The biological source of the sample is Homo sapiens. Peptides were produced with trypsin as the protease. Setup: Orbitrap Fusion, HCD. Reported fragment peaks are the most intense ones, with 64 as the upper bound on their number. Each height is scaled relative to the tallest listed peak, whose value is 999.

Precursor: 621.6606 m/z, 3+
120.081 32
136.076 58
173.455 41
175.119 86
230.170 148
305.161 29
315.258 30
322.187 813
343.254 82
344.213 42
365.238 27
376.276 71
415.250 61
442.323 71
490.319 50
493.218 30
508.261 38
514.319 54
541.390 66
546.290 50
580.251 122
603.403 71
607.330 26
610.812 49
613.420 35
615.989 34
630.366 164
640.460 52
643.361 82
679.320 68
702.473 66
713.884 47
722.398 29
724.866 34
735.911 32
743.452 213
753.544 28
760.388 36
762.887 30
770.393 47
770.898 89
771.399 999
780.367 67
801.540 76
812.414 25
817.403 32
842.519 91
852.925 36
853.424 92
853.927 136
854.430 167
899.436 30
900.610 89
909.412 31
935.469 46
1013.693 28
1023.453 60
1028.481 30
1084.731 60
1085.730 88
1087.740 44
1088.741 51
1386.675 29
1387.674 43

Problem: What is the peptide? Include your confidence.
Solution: [+229.1629]-EQREREQALGDFR (prob. 0.99)

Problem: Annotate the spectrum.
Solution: 771.399 is b11^2+; 322.187 is y2; 230.170 is cleaved tag; 175.119 is y1; 643.361 is b3; 546.290 is y9^2+; 610.812 is y10^2+; 713.884 is b10^2+; 935.469 is y8; 615.989 is parent-NH3^3+; 120.081 is imm. F; 762.887 is b11-NH3^2+; 305.161 is y2-NH3; 607.330 is y5
Probable co-eluting peptide: [+229.1629]-IASELVNETVSAC[+57.0215]SR (3+), giving 493.218 is y4; 580.251 is y5; 630.366 is b4; 679.320 is y6; 743.452 is b5; 780.367 is y7; 842.519 is b6; 909.412 is y8; 1023.453 is y9